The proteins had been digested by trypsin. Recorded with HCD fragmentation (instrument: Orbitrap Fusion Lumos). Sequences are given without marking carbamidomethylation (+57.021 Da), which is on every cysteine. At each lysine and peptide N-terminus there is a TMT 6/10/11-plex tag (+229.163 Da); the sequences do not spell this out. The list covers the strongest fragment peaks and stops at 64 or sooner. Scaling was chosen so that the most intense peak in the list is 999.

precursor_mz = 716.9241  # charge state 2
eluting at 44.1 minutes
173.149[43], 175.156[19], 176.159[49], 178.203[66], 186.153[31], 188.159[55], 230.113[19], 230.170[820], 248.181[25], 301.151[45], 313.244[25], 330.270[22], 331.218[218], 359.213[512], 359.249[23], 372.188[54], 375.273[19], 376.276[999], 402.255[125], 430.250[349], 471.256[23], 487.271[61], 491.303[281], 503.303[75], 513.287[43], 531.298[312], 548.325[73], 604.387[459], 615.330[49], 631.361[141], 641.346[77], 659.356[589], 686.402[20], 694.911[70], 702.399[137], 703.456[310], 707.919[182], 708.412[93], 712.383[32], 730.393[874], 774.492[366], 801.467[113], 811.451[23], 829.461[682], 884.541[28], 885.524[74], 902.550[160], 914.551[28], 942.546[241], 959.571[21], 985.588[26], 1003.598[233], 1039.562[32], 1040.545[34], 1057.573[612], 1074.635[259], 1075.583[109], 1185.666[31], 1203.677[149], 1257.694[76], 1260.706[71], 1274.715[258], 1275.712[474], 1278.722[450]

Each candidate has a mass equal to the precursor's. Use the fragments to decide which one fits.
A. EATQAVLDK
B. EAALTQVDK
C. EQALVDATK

EATQAVLDK, listed as A.

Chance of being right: 99%
Peak assignments:
int(TQ): 230.11
whole tag: 230.17
int(ATQ): 301.15
a_1: 331.22
b_1: 359.21
y_1-NH3: 359.25
int(ATQA): 372.19
y_1: 376.28
a_2: 402.26
b_2: 430.25
y_2: 491.30
a_3: 503.30
b_3-H2O: 513.29
b_3: 531.30
y_3: 604.39
a_4: 631.36
b_4-H2O: 641.35
b_4: 659.36
a_5: 702.40
y_4: 703.46
precursor-H2O++: 707.92
precursor-NH3++: 708.41
b_5-H2O: 712.38
b_5: 730.39
y_5: 774.49
a_6: 801.47
b_6-H2O: 811.45
b_6: 829.46
y_6-H2O: 884.54
y_6-NH3: 885.52
y_6: 902.55
a_7: 914.55
b_7: 942.55
y_7-H2O: 985.59
y_7: 1003.60
b_8-H2O: 1039.56
b_8-NH3: 1040.55
b_8: 1057.57
y_8: 1074.64